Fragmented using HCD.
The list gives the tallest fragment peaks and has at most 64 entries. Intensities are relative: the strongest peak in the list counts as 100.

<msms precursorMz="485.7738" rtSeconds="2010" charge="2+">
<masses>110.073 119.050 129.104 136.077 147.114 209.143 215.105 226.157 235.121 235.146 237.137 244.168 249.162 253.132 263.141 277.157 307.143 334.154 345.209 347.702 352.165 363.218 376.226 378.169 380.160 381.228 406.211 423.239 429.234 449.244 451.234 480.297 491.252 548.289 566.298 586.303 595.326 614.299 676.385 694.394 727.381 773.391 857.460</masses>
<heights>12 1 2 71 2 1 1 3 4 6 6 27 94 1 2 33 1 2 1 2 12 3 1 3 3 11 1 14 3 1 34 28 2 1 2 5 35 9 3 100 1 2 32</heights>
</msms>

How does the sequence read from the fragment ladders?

The 2+ precursor ion, m/z 485.7738, has neutral mass 969.533 Da.

Reading the y ions from the C-terminus, with water plus a proton (19.018) as the start:
y1 147.114: +128.096 = K
y2 244.168: +97.054 = P
y3 381.228: +137.060 = H
y4 480.297: +99.069 = V
y5 595.326: +115.029 = D
y6 694.394: +99.068 = V
y7 857.460: +163.066 = Y
Remainder from the last y ion to MH+: 113.08 = L/I

In the b series, reading runs from the N-terminus and begins at a proton (1.007):
b2 277.157: +276.150 = maybe L/I + Y; order not shown
b3 376.226: +99.069 = V
b4 491.252: +115.026 = D
b6 727.381: +236.129 = maybe H + V; order not shown
From: last b ion; to: whole peptide (MH+ - H2O); difference: 225.15 = maybe K + P; order not shown

The assignment is LYVDVHPK, and calculation gives its mass as 969.528 Da. These steps cannot tell L from I.

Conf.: 99%
Fragment matches:
- 694.394: y6
- 249.162: a2
- 136.077: immonium Y
- 595.326: y5
- 451.234: int VDVH
- 277.157: b2
- 857.460: y7
- 480.297: y4
- 244.168: y2
- 352.165: int DVH
- 110.073: immonium H
- 381.228: y3
- 237.137: int VH
- 235.146: int YV-CO
- 235.121: int HP
- 226.157: y2-H2O
- 429.234: y7++
- 676.385: y6-H2O
- 363.218: y3-H2O
- 378.169: int YVD
- 263.141: int YV
- 347.702: y6++
- 129.104: y1-H2O
- 491.252: b4
- 147.114: y1
- 209.143: int VH-CO
- 727.381: b6
- 215.105: int VD
- 376.226: b3